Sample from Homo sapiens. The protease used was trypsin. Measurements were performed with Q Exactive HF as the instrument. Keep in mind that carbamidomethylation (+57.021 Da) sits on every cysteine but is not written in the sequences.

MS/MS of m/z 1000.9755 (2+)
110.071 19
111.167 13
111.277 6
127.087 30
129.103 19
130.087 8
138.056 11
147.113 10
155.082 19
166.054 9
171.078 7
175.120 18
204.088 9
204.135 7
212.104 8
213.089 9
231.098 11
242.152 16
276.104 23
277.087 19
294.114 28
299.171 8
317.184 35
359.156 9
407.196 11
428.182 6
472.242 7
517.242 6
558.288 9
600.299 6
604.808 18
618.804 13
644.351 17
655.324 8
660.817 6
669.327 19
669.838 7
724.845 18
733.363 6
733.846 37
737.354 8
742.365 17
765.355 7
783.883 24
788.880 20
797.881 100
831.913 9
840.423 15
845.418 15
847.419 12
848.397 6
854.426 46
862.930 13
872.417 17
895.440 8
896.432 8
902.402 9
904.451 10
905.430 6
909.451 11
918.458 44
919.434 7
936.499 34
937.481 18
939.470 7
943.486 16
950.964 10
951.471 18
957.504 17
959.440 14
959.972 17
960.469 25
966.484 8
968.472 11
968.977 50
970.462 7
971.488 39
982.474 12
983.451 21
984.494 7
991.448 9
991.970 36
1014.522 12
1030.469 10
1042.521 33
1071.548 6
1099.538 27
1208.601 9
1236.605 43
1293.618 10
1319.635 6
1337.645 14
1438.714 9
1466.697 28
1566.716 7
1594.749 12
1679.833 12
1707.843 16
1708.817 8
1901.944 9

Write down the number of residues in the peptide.
17 amino acid residues.

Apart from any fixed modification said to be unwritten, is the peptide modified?
Yes: oxidation on M17.

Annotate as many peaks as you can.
[(166.054, "y_1 +M[Oxidation]"), (294.114, "y_2 +Q"), (407.196, "y_3 +L"), (765.355, "y_6 +TEQ"), (902.402, "y_7 +H"), (959.440, "y_8 +G"), (1030.469, "y_9 +A"), (231.098, "b_2 +TE"), (872.417, "b_7"), (971.488, "b_8 +V"), (1042.521, "b_9 +A"), (1099.538, "b_10 +G"), (1236.605, "b_11 +H"), (618.804, "b_11²⁺"), (1337.645, "b_12 +T"), (669.327, "b_12²⁺"), (1466.697, "b_13 +E"), (733.846, "b_13²⁺"), (1594.749, "b_14 +Q"), (797.881, "b_14²⁺"), (1707.843, "b_15 +L"), (854.426, "b_15²⁺"), (918.458, "b_16²⁺ +Q"), (276.104, "y_2-H2O"), (277.087, "y_2-NH3"), (600.299, "y_5-CH4SO"), (213.089, "b_2-H2O"), (1319.635, "b_12-H2O"), (660.817, "b_12-NH3²⁺"), (724.845, "b_13-H2O²⁺"), (788.880, "b_14-H2O²⁺"), (845.418, "b_15-H2O²⁺"), (909.451, "b_16-H2O²⁺"), (943.486, "a_8"), (1014.522, "a_9"), (1071.548, "a_10"), (1208.601, "a_11"), (968.977, "prec-CH4SO²⁺"), (991.970, "prec-H2O²⁺"), (242.152, "internal-QL"), (359.156, "internal-TEQ"), (472.242, "internal-TEQL"), (110.071, "H immonium")]

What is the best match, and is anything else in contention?
- TEELNREVAGHTEQLQM[Oxidation] (confident, 99%)

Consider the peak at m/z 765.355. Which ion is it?
The signal at m/z 765.355 corresponds to y_6, namely the last 6 residues (TEQLQM), charge 1+.

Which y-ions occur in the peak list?
y1, y2, y3, y6, y7, y8 and y9.

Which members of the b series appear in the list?
b2, b7, b8, b9, b10, b11, b12, b13, b14, b15 and b16.

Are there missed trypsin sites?
The sequence shows 1: after R6.